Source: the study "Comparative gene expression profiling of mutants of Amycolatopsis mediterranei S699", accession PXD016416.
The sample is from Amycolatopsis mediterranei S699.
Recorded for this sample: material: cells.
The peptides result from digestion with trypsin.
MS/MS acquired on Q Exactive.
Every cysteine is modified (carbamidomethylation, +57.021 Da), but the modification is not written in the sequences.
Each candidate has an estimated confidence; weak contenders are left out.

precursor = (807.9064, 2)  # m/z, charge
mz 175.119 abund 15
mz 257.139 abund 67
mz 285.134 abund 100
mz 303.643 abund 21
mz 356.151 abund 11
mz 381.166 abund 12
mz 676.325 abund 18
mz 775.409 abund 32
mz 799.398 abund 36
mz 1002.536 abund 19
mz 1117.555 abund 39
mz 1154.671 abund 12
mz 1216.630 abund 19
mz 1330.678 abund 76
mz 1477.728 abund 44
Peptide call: HFNVDQVVSWVER (0.99)
Modifications: none; Chemical formula: C73H107N21O21; Error: +2.0 ppm; Intensity explained: 88%; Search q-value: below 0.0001; Observed mass: 1613.798 Da; Stretches of unproven order: Q6-V7, V8-E12
Interpreted peaks: 175.119 y1, 257.139 a2, 285.134 b2, 381.166 b3-H2O, 775.409 y6, 799.398 precursor-NH3^2, 1002.536 y8, 1117.555 y9, 1216.630 y10, 1330.678 y11, 1477.728 y12